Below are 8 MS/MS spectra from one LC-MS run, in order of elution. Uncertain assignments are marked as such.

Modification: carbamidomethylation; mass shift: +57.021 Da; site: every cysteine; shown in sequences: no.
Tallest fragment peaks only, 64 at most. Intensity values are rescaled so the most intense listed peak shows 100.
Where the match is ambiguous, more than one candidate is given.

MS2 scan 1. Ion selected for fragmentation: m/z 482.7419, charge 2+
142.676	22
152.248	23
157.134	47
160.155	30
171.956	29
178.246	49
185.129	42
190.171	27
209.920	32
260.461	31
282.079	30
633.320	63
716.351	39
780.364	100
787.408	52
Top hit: LAM(ox)GQTAEK
Conf.: 0.90
Theoretical neutral mass: 963.4695 Da
Observed mass: 963.469 Da
Residues the ladder does not order: L1-A2, G4-K9
Fragment assignments:
a2 157.134
b2 185.129
y6 633.320
y7 780.364

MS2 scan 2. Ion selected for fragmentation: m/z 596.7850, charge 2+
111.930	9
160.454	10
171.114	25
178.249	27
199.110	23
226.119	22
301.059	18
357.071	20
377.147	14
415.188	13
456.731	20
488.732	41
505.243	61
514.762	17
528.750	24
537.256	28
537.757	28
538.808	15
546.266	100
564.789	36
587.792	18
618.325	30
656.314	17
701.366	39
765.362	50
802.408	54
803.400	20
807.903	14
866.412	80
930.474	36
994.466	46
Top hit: TPQTM(ox)ISNER
Conf.: 0.99
Theoretical neutral mass: 1191.5554 Da
Observed mass: 1191.555 Da
Residues the ladder does not order: S7-R10
Fragment assignments:
a2 171.114
b2 199.110
internal PQ 226.119
y8-H2O++ 488.732
y4 505.243
y9-H2O++ 537.256
y9-NH3++ 537.757
y9++ 546.266
parent-CH4SO++ 564.789
y5 618.325
y6-CH4SO 701.366
y6 765.362
y7-CH4SO 802.408
y7 866.412
y8-CH4SO 930.474
y8 994.466

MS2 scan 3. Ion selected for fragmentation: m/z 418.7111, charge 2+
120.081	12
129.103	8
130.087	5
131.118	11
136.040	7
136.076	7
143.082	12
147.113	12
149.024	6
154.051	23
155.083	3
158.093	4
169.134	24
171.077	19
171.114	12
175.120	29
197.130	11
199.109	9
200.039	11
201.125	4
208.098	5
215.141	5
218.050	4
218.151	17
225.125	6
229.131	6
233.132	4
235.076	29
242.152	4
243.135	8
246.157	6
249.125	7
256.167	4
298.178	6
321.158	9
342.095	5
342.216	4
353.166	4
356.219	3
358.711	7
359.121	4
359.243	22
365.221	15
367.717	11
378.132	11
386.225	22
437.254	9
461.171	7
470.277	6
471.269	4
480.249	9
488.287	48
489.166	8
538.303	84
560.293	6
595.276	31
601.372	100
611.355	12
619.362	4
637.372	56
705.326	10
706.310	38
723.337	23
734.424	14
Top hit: LQDDFAK
Conf.: 0.99
Theoretical neutral mass: 835.4076 Da
Observed mass: 835.408 Da
Residues the ladder does not order: none
Fragment assignments:
imm F 120.081
y1-H2O 129.103
y1-NH3 130.087
y1 147.113
y2-NH3 201.125
y2 218.151
b2-NH3 225.125
b2 242.152
y6-H2O++ 353.166
internal QDD 359.121
y3 365.221
internal DDF 378.132
y4 480.249
y5 595.276
y6-H2O 705.326
y6-NH3 706.310
y6 723.337
Further peaks fit a co-eluting peptide: TPVTVYR (2+), giving y1 175.120, b2 199.109, b3 298.178, y3 437.254, y4 538.303, y5 637.372, y6 734.424

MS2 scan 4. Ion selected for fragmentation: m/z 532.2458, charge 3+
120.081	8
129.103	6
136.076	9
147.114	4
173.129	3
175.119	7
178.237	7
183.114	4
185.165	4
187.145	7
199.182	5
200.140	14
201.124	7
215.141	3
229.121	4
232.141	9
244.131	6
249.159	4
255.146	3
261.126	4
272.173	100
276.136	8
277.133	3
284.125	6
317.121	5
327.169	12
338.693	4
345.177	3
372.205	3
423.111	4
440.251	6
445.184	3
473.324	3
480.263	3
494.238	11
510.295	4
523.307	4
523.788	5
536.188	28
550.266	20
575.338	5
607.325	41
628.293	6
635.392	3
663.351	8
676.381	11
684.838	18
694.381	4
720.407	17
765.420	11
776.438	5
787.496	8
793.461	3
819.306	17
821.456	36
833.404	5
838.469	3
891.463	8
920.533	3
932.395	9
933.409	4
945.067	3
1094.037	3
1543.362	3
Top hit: IM(ox)DCPADLIYDPR
Conf.: 0.99
Theoretical neutral mass: 1593.7167 Da
Observed mass: 1593.716 Da
Residues the ladder does not order: I1-M2, D3-C4, P5-A6, Y10-D11
Fragment assignments:
imm Y 136.076
y1 175.119
y2-NH3 255.146
b2 261.126
y2 272.173
internal PAD 284.125
internal PADLI 510.295
b4 536.188
y4 550.266
y5 663.351
y6 776.438
b7 819.306
y7 891.463
b8 932.395

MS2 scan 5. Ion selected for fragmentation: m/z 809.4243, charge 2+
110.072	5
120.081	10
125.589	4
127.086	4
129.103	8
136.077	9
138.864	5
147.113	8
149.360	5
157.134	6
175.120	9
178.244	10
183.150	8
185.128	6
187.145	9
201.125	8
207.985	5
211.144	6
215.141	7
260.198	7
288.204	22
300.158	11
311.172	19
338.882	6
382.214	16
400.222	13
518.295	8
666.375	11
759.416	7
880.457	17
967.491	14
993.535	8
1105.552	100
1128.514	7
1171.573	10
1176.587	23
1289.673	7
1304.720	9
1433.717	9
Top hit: GAISLAPIQFCGDLR
Conf.: 0.90
Theoretical neutral mass: 1616.8345 Da
Observed mass: 1616.834 Da
Residues the ladder does not order: G1-S4, P7-D13
Fragment assignments:
imm F 120.081
internal AI-CO 157.134
y1 175.120
internal PI-CO 183.150
internal AI 185.128
internal IS 201.125
internal PI 211.144
y2 288.204
b4-H2O 311.172
y9 1105.552
y10 1176.587
y11 1289.673

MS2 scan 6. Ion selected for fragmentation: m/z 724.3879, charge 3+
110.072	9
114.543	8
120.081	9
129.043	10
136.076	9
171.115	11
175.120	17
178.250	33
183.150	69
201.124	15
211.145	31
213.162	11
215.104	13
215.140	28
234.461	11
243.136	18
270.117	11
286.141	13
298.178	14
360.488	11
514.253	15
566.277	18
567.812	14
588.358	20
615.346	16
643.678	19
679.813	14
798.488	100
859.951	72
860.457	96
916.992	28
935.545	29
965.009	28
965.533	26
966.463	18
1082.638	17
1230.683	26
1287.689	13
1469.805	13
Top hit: LEPISTDSVFFHPIAATIGR
Conf.: 0.90
Theoretical neutral mass: 2170.1423 Da
Observed mass: 2170.142 Da
Residues the ladder does not order: L1-E2, P3-I4, S5-V9, P13-G19
Fragment assignments:
imm H 110.072
imm F 120.081
y1 175.120
a2 215.140
b2 243.136
internal PIS 298.178
internal PISTD 514.253
y11++ 615.346
y18+++ 643.678
y8 798.488
y16++ 859.951
y16++ isotope 860.457
y9 935.545
y18++ 965.009

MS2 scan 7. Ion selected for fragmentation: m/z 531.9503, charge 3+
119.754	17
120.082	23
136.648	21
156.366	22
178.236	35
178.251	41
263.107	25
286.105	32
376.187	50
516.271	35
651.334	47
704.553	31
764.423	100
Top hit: SSELVQSVLDFIEK
Conf.: 0.60
Observed mass: 1592.829 Da
Fragment assignments:
imm F 120.082
b3-H2O 286.105
internal LDF 376.187
b5 516.271
y5 651.334
y6 764.423

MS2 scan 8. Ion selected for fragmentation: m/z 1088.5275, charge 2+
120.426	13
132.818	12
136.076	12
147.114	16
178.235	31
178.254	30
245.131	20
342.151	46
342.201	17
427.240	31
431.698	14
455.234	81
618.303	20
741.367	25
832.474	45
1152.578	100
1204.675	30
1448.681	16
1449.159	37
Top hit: (pyro)-QVMLYSATFPNTVTSFMQK
Conf.: 0.90
Theoretical neutral mass: 2175.0380 Da
Observed mass: 2175.040 Da
Residues the ladder does not order: Q1-M3, S6-F9, P10-V13, T14-Q18
Fragment assignments:
imm Y 136.076
y1 147.114
internal ML 245.131
b3 342.151
a4 427.240
b4 455.234
b5 618.303
y6 741.367
y10 1152.578

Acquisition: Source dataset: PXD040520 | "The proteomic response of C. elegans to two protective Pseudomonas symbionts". The sample was prepared from Caenorhabditis elegans. Sample details: material: whole body; genotype: wild type; treatment: Pseudomonas lurida MYb11; time: 12 h post L4 (young adult); medium: peptone-free medium plates. The digest was prepared with trypsin. MS instrument: Orbitrap Fusion Lumos | fragmentation: HCD.